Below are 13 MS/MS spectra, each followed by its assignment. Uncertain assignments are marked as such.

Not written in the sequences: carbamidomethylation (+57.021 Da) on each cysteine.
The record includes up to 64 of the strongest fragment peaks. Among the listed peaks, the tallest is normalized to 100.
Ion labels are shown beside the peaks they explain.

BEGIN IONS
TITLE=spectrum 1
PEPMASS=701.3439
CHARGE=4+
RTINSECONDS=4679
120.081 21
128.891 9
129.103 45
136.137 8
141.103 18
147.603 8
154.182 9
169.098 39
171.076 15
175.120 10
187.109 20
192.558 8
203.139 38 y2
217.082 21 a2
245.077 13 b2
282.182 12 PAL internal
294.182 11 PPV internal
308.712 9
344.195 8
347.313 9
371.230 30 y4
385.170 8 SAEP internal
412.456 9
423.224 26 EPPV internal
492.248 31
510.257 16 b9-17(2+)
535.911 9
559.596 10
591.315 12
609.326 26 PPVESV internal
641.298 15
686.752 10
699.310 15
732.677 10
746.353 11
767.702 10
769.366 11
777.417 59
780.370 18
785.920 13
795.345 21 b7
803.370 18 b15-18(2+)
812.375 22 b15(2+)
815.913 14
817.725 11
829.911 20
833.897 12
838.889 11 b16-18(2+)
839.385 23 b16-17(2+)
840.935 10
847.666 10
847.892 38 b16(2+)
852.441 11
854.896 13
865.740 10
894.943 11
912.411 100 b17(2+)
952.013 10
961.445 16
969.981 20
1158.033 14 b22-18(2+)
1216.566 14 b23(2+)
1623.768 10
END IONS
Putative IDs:
1. DERDAAHKLQDDAASAEPPVESVPALA: probable
Modified residues: none
Chemical formula: C118H188N34O45
Bond coverage: 7 of 26

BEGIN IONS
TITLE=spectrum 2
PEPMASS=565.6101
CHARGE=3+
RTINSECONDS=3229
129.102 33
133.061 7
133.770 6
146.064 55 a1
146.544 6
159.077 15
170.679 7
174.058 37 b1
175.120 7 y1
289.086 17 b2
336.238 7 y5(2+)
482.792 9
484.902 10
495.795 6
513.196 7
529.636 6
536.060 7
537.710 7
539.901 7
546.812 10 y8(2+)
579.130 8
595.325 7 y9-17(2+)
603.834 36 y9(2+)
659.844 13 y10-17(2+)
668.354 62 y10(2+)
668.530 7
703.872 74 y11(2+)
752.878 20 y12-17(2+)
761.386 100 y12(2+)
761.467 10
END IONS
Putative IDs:
1. [Acetyl]-MDAENEYEIKRVR: confident
Modified residues: acetylation on the N-terminus
Chemical formula: C71H115N21O25S
Bond coverage: 7 of 12

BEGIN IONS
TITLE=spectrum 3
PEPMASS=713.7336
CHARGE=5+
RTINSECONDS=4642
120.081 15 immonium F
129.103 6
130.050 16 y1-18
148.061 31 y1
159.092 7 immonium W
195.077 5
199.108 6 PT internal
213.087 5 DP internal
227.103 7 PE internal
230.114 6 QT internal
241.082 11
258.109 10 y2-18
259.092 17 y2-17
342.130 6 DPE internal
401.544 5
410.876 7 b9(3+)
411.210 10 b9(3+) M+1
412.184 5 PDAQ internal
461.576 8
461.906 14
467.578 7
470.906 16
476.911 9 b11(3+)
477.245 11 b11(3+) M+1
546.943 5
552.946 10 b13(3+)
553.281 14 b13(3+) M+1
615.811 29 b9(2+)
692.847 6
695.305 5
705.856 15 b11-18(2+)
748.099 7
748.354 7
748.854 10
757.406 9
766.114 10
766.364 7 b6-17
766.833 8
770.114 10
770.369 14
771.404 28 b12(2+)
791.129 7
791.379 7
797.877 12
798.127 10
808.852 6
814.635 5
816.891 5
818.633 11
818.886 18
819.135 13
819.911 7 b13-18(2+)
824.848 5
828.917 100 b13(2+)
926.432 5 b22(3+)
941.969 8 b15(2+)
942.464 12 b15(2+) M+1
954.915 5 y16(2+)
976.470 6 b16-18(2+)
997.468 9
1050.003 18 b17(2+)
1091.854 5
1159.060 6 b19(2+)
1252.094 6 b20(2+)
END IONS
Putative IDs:
1. DVRHQFRYQPTLDPESEFAWHHPDAQTQE: probable
Modified residues: none
Chemical formula: C158H222N46O50
Bond coverage: 10 of 28

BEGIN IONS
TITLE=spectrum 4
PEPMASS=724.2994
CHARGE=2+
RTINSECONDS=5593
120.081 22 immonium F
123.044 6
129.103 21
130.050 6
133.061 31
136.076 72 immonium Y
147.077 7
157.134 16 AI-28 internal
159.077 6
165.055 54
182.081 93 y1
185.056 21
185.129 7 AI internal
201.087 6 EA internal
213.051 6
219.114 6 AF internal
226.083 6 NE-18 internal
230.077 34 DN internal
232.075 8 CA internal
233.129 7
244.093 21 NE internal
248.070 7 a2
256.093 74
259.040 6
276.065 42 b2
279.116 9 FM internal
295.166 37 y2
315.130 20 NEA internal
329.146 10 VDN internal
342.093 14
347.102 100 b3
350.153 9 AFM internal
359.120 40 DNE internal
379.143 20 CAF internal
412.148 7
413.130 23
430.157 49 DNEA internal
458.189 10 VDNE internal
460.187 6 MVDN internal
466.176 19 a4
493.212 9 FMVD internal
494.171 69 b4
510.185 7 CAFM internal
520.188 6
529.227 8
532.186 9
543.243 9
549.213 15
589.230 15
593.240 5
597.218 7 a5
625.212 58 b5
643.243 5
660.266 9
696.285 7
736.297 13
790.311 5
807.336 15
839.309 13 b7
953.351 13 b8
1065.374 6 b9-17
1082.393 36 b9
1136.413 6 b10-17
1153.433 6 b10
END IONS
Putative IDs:
1. DCAFMVDNEAIY: confident
Modified residues: only the fixed ones
Chemical formula: C62H90N14O22S2
Bond coverage: 9 of 11

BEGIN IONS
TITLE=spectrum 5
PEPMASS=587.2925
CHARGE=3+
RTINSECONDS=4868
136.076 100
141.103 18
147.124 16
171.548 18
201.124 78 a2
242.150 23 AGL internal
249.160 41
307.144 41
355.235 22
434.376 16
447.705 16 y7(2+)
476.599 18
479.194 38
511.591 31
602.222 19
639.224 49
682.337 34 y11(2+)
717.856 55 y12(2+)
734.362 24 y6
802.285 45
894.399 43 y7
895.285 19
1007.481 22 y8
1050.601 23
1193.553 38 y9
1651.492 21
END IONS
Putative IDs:
1. DIPAGLWLCKECRAA: probable
Modified residues: only the fixed ones
Chemical formula: C76H122N22O22S2
Bond coverage: 6 of 14

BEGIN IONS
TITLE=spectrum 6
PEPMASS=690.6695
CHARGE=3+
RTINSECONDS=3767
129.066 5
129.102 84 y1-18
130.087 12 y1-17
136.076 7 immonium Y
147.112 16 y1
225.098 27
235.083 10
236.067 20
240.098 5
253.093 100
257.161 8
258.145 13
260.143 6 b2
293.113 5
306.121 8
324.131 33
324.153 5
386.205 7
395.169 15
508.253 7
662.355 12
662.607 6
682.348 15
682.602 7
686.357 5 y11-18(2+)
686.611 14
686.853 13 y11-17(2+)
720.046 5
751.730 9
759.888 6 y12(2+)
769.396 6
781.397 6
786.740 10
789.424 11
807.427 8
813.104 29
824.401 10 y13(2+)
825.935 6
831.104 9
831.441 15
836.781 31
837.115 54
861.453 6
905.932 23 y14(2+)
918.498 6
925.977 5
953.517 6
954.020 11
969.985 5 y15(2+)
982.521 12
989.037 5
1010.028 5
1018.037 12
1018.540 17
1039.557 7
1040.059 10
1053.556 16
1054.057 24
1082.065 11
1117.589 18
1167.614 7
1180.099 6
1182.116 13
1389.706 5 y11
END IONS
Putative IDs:
1. MKYEETVLQREWESNK: probable
Modified residues: none
Chemical formula: C90H140N24O30S
Bond coverage: 6 of 15

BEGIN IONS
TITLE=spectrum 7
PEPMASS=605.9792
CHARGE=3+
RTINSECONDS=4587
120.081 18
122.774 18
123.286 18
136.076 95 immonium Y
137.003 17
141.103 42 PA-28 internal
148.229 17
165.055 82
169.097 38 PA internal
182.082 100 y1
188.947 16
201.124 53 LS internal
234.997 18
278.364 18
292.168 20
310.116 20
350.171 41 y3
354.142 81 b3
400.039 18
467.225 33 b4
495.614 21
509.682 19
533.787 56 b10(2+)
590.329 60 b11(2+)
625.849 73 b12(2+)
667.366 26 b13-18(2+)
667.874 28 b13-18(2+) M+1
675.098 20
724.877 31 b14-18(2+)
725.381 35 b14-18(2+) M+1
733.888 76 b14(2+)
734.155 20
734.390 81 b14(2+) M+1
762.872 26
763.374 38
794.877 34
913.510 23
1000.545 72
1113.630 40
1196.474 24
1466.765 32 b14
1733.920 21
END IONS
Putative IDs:
1. DTHLSTARALLATDPAY: probable
Modified residues: none
Chemical formula: C79H126N22O27
Bond coverage: 7 of 16

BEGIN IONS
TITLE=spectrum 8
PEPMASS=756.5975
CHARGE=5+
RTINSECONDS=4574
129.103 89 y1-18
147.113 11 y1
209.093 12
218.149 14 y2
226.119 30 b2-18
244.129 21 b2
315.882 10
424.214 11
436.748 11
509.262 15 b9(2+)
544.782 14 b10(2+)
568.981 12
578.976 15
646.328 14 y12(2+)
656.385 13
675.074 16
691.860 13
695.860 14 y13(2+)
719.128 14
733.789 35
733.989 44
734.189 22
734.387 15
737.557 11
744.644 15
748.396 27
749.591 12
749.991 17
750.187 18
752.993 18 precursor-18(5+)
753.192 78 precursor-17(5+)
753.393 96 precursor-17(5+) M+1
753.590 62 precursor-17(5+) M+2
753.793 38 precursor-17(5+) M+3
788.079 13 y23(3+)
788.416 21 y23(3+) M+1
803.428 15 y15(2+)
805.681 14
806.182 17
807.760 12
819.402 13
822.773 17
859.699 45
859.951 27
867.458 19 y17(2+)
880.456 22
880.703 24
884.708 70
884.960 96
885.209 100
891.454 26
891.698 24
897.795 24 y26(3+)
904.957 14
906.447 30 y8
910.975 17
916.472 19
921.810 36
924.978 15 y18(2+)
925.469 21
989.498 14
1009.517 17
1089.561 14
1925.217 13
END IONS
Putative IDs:
1. DKTSEAKEKASEIGKSLQDGASKVGQSIQDKTSEAK: probable
Modified residues: none
Chemical formula: C156H268N46O62
Bond coverage: 12 of 35

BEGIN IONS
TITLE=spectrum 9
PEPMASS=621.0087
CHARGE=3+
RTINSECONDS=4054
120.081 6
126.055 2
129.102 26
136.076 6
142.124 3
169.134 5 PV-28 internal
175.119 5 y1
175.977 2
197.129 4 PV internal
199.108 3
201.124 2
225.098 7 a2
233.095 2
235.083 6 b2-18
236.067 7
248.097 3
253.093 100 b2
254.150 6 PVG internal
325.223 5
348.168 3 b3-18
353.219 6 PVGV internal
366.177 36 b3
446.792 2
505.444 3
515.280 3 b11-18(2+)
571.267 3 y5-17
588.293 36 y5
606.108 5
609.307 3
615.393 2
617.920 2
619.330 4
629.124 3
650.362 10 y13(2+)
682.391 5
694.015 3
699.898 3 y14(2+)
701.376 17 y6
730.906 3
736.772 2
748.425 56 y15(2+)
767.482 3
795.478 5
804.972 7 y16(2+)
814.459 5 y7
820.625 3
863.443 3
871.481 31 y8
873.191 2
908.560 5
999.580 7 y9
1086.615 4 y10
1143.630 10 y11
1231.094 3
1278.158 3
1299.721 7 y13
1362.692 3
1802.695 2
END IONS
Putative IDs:
1. DHIPVGVGSKGIIPMNAR: confident
Modified residues: none
Chemical formula: C81H137N25O23S
Bond coverage: 12 of 17

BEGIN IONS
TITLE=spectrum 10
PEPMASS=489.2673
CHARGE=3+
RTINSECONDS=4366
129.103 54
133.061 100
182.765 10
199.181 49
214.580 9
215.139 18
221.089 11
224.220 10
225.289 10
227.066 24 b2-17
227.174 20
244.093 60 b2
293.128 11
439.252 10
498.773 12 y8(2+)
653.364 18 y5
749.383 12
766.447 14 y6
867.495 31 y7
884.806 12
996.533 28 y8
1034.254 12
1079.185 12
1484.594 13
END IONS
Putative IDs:
1. DQLLETLNKYKT: probable
Modified residues: none
Chemical formula: C65H108N16O22
Bond coverage: 5 of 11

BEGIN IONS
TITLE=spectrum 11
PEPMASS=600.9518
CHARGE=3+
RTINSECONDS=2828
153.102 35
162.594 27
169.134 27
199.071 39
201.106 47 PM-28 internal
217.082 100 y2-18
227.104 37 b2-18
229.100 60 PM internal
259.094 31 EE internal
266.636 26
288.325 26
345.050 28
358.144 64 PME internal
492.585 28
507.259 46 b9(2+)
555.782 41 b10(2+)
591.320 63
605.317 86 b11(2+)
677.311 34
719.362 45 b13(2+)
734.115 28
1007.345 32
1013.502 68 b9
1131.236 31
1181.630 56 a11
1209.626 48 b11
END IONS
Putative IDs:
1. [Acetyl]-TTNPRKGTDPVPMEES: probable
Modified residues: acetylation on the N-terminus
Chemical formula: C74H121N21O29S
Bond coverage: 4 of 15

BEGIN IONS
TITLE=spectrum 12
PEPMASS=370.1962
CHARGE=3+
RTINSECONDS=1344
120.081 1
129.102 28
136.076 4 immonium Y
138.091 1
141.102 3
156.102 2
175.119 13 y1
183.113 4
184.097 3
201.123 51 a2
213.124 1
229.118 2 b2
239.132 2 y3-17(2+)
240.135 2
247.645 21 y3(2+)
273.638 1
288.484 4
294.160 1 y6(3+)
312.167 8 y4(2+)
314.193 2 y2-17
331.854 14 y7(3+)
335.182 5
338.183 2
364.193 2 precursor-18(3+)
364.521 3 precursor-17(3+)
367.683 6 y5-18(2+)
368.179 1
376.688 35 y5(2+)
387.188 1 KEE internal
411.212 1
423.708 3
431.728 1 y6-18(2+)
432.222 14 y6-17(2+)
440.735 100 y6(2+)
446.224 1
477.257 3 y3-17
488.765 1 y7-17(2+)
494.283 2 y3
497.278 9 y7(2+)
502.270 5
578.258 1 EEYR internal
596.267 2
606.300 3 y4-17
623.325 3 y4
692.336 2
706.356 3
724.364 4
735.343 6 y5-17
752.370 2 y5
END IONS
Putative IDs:
1. DLKEEYRR: confident
Modified residues: none
Chemical formula: C47H77N15O16
Bond coverage: 6 of 7

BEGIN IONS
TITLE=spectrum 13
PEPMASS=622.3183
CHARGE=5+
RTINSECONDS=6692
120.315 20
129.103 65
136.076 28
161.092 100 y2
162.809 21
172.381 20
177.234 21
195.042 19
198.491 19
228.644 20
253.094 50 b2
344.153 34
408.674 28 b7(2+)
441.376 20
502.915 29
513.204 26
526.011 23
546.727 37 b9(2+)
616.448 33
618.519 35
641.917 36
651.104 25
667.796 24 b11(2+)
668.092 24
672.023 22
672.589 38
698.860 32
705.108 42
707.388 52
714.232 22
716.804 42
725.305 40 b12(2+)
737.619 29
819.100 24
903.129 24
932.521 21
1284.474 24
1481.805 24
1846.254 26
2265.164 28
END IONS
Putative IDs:
1. DHNNPHTFEIEDLKKLIQKTTSDLEAA: possible

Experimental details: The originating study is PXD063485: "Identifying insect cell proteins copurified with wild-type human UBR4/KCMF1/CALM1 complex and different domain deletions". The sample originates from Trichoplusia ni. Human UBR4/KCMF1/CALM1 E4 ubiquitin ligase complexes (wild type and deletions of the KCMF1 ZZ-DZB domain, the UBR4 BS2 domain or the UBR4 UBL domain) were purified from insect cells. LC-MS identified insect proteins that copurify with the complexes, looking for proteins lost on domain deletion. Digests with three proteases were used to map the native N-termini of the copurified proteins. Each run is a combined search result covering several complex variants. Recorded for this sample: strain: High Five cells; material: purified recombinant human UBR4/KCMF1/CALM1 complex with copurified insect proteins; extract: HisTrap affinity and size-exclusion purification. The peptides result from digestion with Asp-N. The measurements used Orbitrap Exploris 480 as the mass spectrometer and HCD for fragmentation.